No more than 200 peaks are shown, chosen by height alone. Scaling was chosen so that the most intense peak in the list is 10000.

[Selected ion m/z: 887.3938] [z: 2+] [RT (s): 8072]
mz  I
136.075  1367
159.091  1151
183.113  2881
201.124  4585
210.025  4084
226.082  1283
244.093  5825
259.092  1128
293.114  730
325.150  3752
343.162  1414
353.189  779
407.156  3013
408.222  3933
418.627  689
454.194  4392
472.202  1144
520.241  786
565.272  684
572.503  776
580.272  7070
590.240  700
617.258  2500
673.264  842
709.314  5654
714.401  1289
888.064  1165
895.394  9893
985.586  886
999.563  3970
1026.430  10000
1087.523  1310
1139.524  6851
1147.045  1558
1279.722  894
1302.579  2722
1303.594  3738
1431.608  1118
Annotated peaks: 408.22 -> y4; 580.27 -> y6; 709.31 -> y7; 895.39 -> y8; 1026.43 -> y9; 1139.52 -> y10; 1302.58 -> y11; 1431.61 -> y12; 343.16 -> b3; 472.20 -> b4; 325.15 -> b3-H2O; 454.19 -> b4-H2O; 617.26 -> b5-H2O; 201.12 -> a2; 226.08 -> int. NE-H2O; 244.09 -> int. NE; 293.11 -> int. EY; 407.16 -> int. NEY; 520.24 -> int. NEYL; 136.08 -> Y immonium; 159.09 -> W immonium; 1303.59 -> y11+i
Rank 1: EVNEYLMWEGDFGGK
How sure: strong, 90%
Close rivals: ENVEYLMWEGDFGGK - very weak, 5%
PTMs: none; Formula: C80H112N18O26S; Calculated monoisotopic mass: 1772.7716 Da; Precursor mass error: +0.8 ppm; Matched intensity: 78%; Backbone bonds with an ion: 8 of 14; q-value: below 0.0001; From protein: Probable elongation factor 1-gamma (eef-1G, P54412)

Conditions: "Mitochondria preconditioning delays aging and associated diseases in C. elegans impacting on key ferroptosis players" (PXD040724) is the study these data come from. The sample was taken from Caenorhabditis elegans. The sample: material: whole worms; extract: tryptic digest of worm lysate. Digestion protease: trypsin. Run on Q Exactive.